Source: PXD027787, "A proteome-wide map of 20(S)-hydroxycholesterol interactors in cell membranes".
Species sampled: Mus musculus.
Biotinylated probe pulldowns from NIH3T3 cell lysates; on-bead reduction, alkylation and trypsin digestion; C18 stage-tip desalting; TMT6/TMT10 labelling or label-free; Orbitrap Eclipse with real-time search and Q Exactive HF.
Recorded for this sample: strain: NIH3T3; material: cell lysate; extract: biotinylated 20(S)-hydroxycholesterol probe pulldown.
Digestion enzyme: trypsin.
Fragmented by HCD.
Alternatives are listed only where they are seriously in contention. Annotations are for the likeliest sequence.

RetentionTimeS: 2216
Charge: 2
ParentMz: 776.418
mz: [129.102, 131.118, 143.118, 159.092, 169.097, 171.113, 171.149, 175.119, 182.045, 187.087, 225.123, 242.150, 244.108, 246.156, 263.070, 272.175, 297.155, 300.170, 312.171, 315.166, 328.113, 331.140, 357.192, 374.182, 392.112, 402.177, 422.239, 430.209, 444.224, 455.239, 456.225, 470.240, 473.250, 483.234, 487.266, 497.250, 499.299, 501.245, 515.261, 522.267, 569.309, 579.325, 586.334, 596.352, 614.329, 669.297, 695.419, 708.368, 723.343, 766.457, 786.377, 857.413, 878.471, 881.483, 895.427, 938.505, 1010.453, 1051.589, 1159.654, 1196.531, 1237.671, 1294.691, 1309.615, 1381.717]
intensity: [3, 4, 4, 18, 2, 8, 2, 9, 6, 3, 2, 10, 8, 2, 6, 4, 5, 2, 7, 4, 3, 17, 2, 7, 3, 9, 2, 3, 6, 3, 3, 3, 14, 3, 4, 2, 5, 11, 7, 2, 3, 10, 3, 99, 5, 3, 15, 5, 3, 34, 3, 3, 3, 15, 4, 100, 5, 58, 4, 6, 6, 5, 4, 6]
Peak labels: 175.12 y1 +R; 246.16 y2 +A; 499.30 y5 +GPV; 596.35 y6 +P; 695.42 y7 +V; 766.46 y8 +A; 881.48 y9 +D; 938.51 y10 +G; 1051.59 y11 +L; 1237.67 y12 +W; 1294.69 y13 +G; 1381.72 y14 +S; 171.11 b2 +VA; 315.17 b4 +SG; 501.25 b5 +W; 614.33 b6 +L; 786.38 b8 +GD; 857.41 b9 +A; 579.33 y6-NH3; 297.16 b4-H2O; 483.23 b5-H2O; 143.12 a2; 473.25 a5; 586.33 a6; 244.11 int GW; 272.18 int WL-CO; 300.17 int WL; 331.14 int SGW; 357.19 int GWL; 402.18 int ASGW; 422.24 int PGPVA; 444.22 int SGWL; 159.09 W immonium
Matches:
1) VASGWLGDAVPGPVAR, secure
Calculated monoisotopic mass: 1550.8205 Da
Intensity explained: 80%
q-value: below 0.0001
Source protein: Monocarboxylate transporter 13 (Slc16a13, Q8CE94)
Position in protein: 267-282
Taxon: Mus musculus